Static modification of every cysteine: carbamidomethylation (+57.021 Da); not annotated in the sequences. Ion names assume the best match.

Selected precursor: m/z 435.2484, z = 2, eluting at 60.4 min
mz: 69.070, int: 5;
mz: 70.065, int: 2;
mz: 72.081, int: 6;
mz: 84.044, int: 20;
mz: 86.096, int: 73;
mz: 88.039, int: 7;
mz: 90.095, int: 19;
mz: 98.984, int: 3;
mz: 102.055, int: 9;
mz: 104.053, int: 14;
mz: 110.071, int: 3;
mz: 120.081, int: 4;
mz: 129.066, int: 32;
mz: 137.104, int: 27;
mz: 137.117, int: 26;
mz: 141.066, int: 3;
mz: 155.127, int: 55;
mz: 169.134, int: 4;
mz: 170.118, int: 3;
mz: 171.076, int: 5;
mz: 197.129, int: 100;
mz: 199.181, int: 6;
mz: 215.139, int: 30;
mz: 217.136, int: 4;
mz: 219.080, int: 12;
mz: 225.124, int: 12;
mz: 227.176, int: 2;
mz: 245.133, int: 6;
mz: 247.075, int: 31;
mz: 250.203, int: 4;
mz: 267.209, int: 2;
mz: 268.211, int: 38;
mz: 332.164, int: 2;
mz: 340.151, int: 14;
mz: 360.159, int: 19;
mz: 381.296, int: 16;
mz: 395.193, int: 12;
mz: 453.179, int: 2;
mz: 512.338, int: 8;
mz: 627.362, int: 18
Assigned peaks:
m/z 155.127: y1+ +K(+8.01)
m/z 268.211: y2+ +L
m/z 381.296: y3+ +L
m/z 512.338: y4+ +M
m/z 627.362: y5+ +D
m/z 137.117: y1-H2O+
m/z 225.124: b2-H2O+
m/z 340.151: b3-H2O+
m/z 102.055: a1+
m/z 215.139: a2+
m/z 199.181: LL-CO internal
m/z 217.136: ML-CO internal
m/z 219.080: DM-CO internal
m/z 227.176: LL internal
m/z 245.133: ML internal
m/z 247.075: DM internal
m/z 360.159: IDM internal
m/z 84.044: immonium E-H2O
m/z 86.096: immonium L/I
m/z 88.039: immonium D
m/z 104.053: immonium M
Peptide candidates:
#1 EIDMLLK(+8.01) [0.99]
PTMs: a heavy SILAC label on K7 | Calculated monoisotopic mass: 868.4819 Da | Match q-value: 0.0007 | Source protein: Programmed cell death protein 4 (PDCD4, Q53EL6) | Residues: 330-336 | Residues the ladder does not order: E1-I2

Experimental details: The sample originates from Homo sapiens. Conditions of this sample: strain: HEK293; material: cells; extract: streptavidin pulldown; silac mix: light naive cells vs heavy SBP-tagged eIF4A1-expressing cells. Proteolytic enzyme: trypsin. Instrument of acquisition: Q Exactive.